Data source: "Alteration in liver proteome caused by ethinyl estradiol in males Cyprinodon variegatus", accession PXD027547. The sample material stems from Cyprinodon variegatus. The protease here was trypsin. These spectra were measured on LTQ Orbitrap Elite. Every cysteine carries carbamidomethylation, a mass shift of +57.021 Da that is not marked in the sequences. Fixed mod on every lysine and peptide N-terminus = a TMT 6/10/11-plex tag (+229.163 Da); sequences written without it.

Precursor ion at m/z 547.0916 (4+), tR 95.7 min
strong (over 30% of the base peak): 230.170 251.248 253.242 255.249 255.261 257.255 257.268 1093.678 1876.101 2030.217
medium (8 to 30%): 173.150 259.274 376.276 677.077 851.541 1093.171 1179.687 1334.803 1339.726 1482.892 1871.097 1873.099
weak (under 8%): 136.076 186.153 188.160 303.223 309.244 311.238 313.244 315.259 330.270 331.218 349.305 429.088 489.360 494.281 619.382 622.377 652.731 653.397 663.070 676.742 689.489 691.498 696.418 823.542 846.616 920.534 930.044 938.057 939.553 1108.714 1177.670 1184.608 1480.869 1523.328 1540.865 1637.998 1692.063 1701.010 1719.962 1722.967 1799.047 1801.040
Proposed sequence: TYKPEFDKLK
Chance of being right: 0.90
Modifications: only the fixed ones; Calculated monoisotopic mass: 2184.3330 Da; Precursor mass error: +2.0 ppm; Explained intensity: 16%; Taxon: Cyprinodon variegatus; Stretches of unproven order: F6-D7
Peak identities:
mz,ion
376.276,y1
489.360,y2
846.616,y3
1108.714,y5
619.382,y6²⁺
1334.803,y7
1692.063,y8
331.218,b1
494.281,b2
851.541,b3
1339.726,b7
303.223,a1
823.542,a3
1093.171,parent²⁺
136.076,imm(Y)
230.170,cleaved tag